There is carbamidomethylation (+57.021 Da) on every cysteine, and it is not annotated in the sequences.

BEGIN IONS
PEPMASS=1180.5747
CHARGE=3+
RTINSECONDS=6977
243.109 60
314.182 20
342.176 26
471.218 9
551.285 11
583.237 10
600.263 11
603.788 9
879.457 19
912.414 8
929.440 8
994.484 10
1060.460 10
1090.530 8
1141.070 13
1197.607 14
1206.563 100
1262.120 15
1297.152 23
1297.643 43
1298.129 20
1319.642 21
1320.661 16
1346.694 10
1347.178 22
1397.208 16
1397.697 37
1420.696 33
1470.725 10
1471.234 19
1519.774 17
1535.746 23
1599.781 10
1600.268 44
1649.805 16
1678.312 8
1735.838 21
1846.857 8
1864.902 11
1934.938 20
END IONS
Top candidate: NAGVEEFTVAELTMLAQSEVTLPDDAKEQFEK
Conf.: 0.99
Close rivals: n/a
Elemental formula: C154H243N37O56S; Explained intensity: 67%; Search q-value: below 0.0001; Protein: Probable transcriptional regulatory protein YeeI (yeeI, O31509); Taxon: Bacillus subtilis
What each peak is: 551.285 -> y4, 879.457 -> y7, 994.484 -> y8, 1206.563 -> y10, 603.788 -> y10(2+), 1319.642 -> y11, 1420.696 -> y12, 1519.774 -> y13, 1735.838 -> y15, 1934.938 -> y17, 1297.152 -> y23(2+), 1346.694 -> y24(2+), 1397.208 -> y25(2+), 1470.725 -> y26(2+), 1599.781 -> y28(2+), 243.109 -> b3, 342.176 -> b4, 471.218 -> b5, 600.263 -> b6, 1846.857 -> y16-NH3, 583.237 -> b6-NH3, 929.440 -> b9-H2O, 314.182 -> a4, 1297.643 -> y23(2+) M+1, 1471.234 -> y26(2+) M+1

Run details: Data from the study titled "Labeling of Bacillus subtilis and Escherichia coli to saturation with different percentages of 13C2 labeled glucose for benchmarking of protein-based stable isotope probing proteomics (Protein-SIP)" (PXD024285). The study's record names Escherichia coli and Bacillus subtilis subsp. subtilis 6051-HGW. Cell pellets lysed in SDS/DTT buffer at 95 °C, FASP tryptic digestion; 400-800 ng peptides on C18 precolumn and 50 cm PepMap C18 column, 140 min gradient, Q Exactive Plus, MS1 resolution 70,000, data-dependent MS/MS. Conditions of this sample: strain: ATCC 6051; material: cells; medium: Bacillus minimal medium with glucose; treatment: glucose-2-13C labeling; dose: 0% 13C2 glucose (natural abundance). For digestion, trypsin was used. Peptides were fragmented with HCD and the spectra were recorded on Q Exactive Plus.